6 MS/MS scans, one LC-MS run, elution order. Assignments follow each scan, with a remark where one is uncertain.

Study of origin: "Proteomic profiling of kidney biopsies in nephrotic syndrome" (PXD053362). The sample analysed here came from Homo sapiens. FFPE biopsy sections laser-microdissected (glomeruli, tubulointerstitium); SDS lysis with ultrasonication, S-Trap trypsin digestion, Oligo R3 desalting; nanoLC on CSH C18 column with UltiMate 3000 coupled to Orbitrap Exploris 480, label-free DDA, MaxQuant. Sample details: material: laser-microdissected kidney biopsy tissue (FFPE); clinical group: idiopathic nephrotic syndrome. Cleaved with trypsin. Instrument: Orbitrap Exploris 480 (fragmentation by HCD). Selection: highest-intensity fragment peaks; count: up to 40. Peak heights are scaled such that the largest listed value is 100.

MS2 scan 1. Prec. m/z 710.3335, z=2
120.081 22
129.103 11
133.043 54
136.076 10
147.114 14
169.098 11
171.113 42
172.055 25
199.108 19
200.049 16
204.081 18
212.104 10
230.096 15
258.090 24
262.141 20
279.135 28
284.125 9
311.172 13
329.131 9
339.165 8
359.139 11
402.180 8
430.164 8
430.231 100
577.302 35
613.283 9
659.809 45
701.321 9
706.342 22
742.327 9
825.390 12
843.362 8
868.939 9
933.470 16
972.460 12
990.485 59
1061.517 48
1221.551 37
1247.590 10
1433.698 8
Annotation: 120.081 is immonium F, 129.103 is y1-18, 133.043 is immonium C(cam), 147.114 is y1, 169.098 is internal-PA, 171.113 is a2, 199.108 is b2, 230.096 is internal-PC[Carbamidomethyl]-28, 258.090 is internal-PC[Carbamidomethyl], 262.141 is y2, 284.125 is internal-PAD, 329.131 is internal-PC[Carbamidomethyl]A, 359.139 is b3, 430.231 is y4, 577.302 is y5, 659.809 is y13(2+), 701.321 is p-18(2+), 706.342 is y6, 843.362 is b9, 933.470 is y9, 990.485 is y10, 1061.517 is y11, 1221.551 is y12
Match: TPC[Carbamidomethyl]AGGAVEFPADK
How sure: 99%
Next best: none in contention

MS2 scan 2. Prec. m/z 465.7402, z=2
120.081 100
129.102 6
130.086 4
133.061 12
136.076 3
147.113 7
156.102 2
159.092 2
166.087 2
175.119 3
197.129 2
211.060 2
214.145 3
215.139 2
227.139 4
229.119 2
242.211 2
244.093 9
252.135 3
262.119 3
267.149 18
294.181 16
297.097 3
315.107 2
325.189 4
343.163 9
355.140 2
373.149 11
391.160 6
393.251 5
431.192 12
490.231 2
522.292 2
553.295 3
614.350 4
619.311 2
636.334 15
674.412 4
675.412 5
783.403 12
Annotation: 120.081 is immonium F, 129.102 is y1-18, 130.086 is y1-17, 147.113 is y1, 229.119 is internal-EV, 244.093 is internal-NE, 262.119 is internal-FN, 267.149 is a2, 294.181 is y2, 343.163 is internal-NEV, 373.149 is internal-FNE-18, 391.160 is internal-FNE, 393.251 is y3, 490.231 is internal-FNEV, 522.292 is y4, 619.311 is y5-17, 636.334 is y5, 783.403 is y6
Match: FFNEVFK
How sure: 99%
Next best: none in contention

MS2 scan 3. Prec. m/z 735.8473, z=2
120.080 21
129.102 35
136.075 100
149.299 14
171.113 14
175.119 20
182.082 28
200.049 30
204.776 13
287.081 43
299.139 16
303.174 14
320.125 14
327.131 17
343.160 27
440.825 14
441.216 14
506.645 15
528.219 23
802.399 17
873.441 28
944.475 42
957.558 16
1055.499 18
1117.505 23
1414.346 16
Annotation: no ion series assigned
Match: not identified

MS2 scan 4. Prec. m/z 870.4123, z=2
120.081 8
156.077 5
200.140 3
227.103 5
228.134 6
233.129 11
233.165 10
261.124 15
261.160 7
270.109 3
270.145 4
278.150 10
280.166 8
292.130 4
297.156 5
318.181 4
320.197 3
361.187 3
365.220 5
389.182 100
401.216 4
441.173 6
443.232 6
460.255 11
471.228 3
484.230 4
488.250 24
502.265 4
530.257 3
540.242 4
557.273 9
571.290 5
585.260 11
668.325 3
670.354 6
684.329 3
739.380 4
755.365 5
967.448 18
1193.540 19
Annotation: no ion series assigned
Match: no confident match

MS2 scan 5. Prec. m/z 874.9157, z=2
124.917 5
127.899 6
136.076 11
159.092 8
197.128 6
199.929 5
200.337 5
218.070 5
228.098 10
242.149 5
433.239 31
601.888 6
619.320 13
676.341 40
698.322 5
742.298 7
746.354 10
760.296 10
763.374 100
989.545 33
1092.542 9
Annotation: no ion series assigned
Match: no reliable match

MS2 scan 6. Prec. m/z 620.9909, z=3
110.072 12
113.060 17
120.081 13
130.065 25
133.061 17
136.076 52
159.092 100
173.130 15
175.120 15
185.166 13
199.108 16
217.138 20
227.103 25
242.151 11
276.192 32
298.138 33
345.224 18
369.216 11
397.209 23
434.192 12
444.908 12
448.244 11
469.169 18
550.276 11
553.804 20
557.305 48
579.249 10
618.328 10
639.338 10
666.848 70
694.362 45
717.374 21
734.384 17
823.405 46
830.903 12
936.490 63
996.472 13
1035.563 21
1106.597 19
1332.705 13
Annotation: 110.072 is immonium H, 159.092 is immonium W, 175.120 is y1, 199.108 is internal-TP, 227.103 is internal-PE, 242.151 is b3, 298.138 is internal-PEA, 345.224 is y3, 397.209 is internal-PEAV, 553.804 is y10(2+), 557.305 is y5, 618.328 is y11(2+), 639.338 is internal-PEAVIE, 666.848 is y12(2+), 694.362 is y6, 717.374 is y13(2+), 823.405 is y7, 936.490 is y8, 1035.563 is y9, 1106.597 is y10, 1332.705 is y12
Match: AGLWTPEAVIEHPDAVR
How sure: 99%
Next best: none in contention